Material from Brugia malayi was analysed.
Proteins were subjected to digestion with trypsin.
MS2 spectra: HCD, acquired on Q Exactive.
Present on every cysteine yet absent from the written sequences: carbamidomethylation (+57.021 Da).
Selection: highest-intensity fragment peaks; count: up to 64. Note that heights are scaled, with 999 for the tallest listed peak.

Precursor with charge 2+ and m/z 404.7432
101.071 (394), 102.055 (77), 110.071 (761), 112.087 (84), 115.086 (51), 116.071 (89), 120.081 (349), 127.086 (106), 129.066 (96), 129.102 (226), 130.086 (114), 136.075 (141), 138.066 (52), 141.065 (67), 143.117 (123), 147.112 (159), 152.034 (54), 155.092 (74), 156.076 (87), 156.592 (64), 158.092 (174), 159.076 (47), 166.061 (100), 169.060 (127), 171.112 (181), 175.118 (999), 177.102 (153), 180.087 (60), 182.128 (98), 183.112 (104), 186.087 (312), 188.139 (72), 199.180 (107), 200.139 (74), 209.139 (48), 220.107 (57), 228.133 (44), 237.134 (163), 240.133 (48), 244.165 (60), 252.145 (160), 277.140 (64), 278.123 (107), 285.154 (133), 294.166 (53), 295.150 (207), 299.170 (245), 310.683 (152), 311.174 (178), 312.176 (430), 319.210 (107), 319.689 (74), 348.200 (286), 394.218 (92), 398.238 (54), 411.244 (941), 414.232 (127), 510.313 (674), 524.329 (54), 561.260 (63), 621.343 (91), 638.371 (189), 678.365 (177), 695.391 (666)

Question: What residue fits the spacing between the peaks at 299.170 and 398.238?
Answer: Observed difference: 99.068. Matching residue: valine (V). Residue mass: 99.068.

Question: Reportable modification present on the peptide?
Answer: None to report.

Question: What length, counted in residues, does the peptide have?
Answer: Residues: 7.

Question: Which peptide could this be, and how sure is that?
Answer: LGQVVHR, probability 99%

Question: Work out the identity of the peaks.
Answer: 101.071 = immonium Q, 110.071 = immonium H, 112.087 = immonium R-NH3, 143.117 = a2, 158.092 = y1-NH3, 171.112 = b2, 175.118 = y1, 186.087 = internal GQ, 200.139 = internal QV-CO, 209.139 = internal VH-CO, 228.133 = internal QV, 237.134 = internal VH, 285.154 = internal GQV, 294.166 = y2-H2O, 295.150 = y2-NH3, 299.170 = b3, 311.174 = y5-NH3²⁺, 312.176 = y2, 319.689 = y5²⁺, 348.200 = y6²⁺, 394.218 = y3-NH3, 398.238 = b4, 411.244 = y3, 510.313 = y4, 621.343 = y5-NH3, 638.371 = y5, 678.365 = y6-NH3, 695.391 = y6